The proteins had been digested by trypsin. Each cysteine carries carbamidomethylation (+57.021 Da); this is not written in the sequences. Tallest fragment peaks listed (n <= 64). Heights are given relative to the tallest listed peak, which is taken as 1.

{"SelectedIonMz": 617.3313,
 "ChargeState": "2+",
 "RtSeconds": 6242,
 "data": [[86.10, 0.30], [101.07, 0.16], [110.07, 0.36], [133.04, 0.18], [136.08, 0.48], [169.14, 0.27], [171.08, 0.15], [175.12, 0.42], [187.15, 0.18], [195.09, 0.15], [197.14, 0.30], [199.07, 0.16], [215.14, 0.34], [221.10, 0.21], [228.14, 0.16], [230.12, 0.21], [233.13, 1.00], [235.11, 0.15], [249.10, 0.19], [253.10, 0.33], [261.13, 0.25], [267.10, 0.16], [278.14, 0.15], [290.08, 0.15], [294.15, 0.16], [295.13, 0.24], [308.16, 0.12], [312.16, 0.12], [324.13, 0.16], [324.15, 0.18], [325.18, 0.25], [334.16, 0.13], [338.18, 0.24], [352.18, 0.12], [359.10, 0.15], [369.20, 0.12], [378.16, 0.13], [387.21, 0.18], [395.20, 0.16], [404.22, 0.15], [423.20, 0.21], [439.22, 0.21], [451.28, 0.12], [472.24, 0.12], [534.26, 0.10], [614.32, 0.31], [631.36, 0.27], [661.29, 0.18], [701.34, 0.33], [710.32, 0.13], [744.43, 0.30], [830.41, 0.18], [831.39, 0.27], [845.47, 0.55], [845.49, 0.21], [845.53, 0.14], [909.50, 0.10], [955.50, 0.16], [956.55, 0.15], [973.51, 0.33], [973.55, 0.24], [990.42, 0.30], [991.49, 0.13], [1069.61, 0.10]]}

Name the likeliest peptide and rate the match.
M(ox)LQTINLTQR
Estimated confidence: 99%

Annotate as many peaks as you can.
86.10 is immonium L/I; 175.12 is y_1; 233.13 is a_2; 404.22 is y_3; 614.32 is y_5-NH3; 631.36 is y_5; 744.43 is y_6; 845.49 is y_7; 973.55 is y_8; 1069.61 is y_9-NH3